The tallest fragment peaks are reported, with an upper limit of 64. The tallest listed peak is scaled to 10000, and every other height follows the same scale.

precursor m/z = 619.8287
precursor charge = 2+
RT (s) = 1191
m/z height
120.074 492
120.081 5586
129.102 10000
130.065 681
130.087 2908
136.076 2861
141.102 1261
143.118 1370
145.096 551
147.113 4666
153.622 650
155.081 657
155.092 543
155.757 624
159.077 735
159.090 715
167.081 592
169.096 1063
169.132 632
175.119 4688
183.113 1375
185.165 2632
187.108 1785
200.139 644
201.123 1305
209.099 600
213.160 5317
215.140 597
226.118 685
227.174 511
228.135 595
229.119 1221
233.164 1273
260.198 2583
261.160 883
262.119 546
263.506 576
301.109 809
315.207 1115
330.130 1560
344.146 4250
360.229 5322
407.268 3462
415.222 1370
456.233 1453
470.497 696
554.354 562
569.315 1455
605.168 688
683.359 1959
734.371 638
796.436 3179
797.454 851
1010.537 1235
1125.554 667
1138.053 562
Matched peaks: 175.119 = y1, 456.233 = y4, 569.315 = y5, 683.359 = y6, 796.436 = y7, 1010.537 = y9, 1125.554 = y10, 229.119 = b2, 344.146 = b3, 201.123 = a2, 330.130 = int(DDV)
Interpretation: IDDVLNISGHR [confident, 99%]
Formula: C52H87N17O18 | Monoisotopic mass: 1237.6415 Da | Mass error: +1.1 ppm | Matched intensity: 24% | Bonds covered: 8 of 10 | Residues the ladder does not order: S8-H10

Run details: An enrichment culture of polyphosphate accumulating organisms (dominated by Ca. Accumulibacter and Dechloromonas) was grown in an anaerobic-aerobic sequencing batch reactor simulating enhanced biological phosphate removal. The carbon source was switched to uniformly 13C-labelled acetate for 32 cycles (8 days), and biomass was sampled at the end of aerobic phases to follow 13C incorporation into extracellular polymeric substance proteins and estimate protein turnover. Conditions of this sample: organism: polyphosphate accumulating organism enrichment (Ca. Accumulibacter, Dechloromonas); material: extracellular polymeric substances of enrichment biomass; treatment: 13C-acetate labelling; medium: mineral medium with acetate and yeast extract; setting: anaerobic-aerobic sequencing batch reactor, end of aerobic phase; extract: alkaline EPS extraction (0.1 M NaOH, 80 °C). Proteins were subjected to digestion with trypsin. Fragmentation: HCD; instrument: Q Exactive.